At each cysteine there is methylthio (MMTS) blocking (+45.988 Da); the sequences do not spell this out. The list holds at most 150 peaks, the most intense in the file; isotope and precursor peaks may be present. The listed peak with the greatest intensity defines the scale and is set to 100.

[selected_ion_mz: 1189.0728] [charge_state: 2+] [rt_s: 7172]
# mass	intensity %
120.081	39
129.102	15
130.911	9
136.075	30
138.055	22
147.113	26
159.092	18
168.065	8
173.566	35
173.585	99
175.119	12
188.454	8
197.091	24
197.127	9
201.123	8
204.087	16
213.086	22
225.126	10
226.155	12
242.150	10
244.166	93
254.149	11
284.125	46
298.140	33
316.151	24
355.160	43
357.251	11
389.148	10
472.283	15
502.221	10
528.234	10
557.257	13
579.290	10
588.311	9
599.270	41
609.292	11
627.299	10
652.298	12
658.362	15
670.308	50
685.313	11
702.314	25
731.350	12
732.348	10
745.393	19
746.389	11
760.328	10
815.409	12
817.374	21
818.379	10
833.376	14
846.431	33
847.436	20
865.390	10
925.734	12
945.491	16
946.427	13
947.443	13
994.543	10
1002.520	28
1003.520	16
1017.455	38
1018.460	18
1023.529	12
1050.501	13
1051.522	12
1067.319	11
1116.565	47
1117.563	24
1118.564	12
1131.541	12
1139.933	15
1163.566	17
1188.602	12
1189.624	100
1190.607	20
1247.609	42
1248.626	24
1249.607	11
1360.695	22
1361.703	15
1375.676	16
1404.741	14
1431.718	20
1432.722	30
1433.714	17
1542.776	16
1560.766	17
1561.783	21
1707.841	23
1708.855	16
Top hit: [Acetyl]-ATTPDAAFEALMNGVTSWDLPK
Reliability: firm, 99%
Close rivals: none
PTMs: acetylation on the N-terminus
Monoisotopic mass: 2376.1308 Da
Cleavages seen: 18 of 21
From protein: TRPM8 channel-associated factor 2 (Tcaf2, Q921K8)
Taxon: Mus musculus
Observed mass: 2376.131 Da
Residues the ladder does not order: A1-T3, P4-D5
Interpreted peaks:
y2 244.166
b7 670.308
y10 1116.565
internal-PDA 284.125
internal-PDAA 355.160
y11 1247.609
b6 599.270
immonium F 120.081
b10 1017.455
b3-H2O 298.140
y7 846.431
y13 M+1 1432.722
y9 1002.520
y1 147.113
b3 316.151
y10 M+1 1117.563
b2-H2O 197.091
y15 1707.841
internal-PD 213.086
y12 1360.695
y14 M+1 1561.783
b8 817.374
y13 1431.718
y7 M+1 847.436
y6 745.393
b10 M+1 1018.460
immonium W 159.092
y13 M+2 1433.714
y14 1560.766
y9 M+1 1003.520
y14-H2O 1542.776
y15 M+1 1708.855
y8 945.491
y1-H2O 129.102
y4 472.283
y5 658.362
y12 M+1 1361.703
b9 946.427
y2-H2O 226.155
b7-H2O 652.298
y10 M+2 1118.564
y3 357.251
internal-SWD 389.148
b8 M+1 818.379
b5 528.234
internal-VT 201.123

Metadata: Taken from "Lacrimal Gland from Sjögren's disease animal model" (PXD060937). Source organism: Mus musculus. The sample: material: lacrimal gland; strain: NOR/LtJ (NOD-derived); health: Sjögren's disease model (dry eye); time: 38 weeks of age; extract: urea lysate, S-Trap tryptic digest. Proteins were cut into peptides with trypsin. Data were collected with HCD fragmentation on Orbitrap Fusion ETD.